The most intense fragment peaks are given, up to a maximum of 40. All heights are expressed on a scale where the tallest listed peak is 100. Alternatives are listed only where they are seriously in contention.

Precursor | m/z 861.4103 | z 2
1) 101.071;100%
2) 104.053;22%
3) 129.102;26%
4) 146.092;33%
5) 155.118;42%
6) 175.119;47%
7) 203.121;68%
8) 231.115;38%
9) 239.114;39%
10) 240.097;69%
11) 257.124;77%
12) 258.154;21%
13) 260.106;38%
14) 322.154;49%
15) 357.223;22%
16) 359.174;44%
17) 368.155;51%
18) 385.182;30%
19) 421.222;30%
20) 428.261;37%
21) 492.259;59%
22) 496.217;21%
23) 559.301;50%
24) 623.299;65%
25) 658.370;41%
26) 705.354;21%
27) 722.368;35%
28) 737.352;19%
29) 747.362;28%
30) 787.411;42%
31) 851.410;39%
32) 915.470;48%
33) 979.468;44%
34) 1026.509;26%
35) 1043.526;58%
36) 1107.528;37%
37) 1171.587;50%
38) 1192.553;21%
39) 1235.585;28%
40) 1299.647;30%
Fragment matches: {"175.119": "y1", "322.154": "y2", "421.222": "y3", "492.259": "y4", "623.299": "y5", "722.368": "y6", "851.410": "y7", "979.468": "y8", "1107.528": "y9", "1235.585": "y10", "231.115": "b2", "359.174": "b3", "258.154": "y2-CH4SO", "357.223": "y3-CH4SO", "428.261": "y4-CH4SO", "559.301": "y5-CH4SO", "658.370": "y6-CH4SO", "787.411": "y7-CH4SO", "915.470": "y8-CH4SO", "1043.526": "y9-CH4SO", "1171.587": "y10-CH4SO", "1299.647": "y11-CH4SO", "737.352": "y12-H2O^2+", "203.121": "a2", "385.182": "internal-QQQ", "101.071": "Q immonium", "104.053": "M immonium"}
Candidate peptides:
#1 VMQQQQQEVMAVM[+15.9949]R (confident)
Mods: oxidation on M13
Theoretical neutral mass: 1720.8059 Da
Mass error: +0.1 ppm
Intensity explained: 70%
Bonds covered: 12 of 13
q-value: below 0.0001
Protein: SD10041p (IKKepsilon, Q86PE7)
Position in protein: 685-698
Organism: Drosophila melanogaster

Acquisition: Taxon: Drosophila melanogaster. Proteins were cut into peptides with trypsin. How were the spectra acquired? On Q Exactive, using HCD.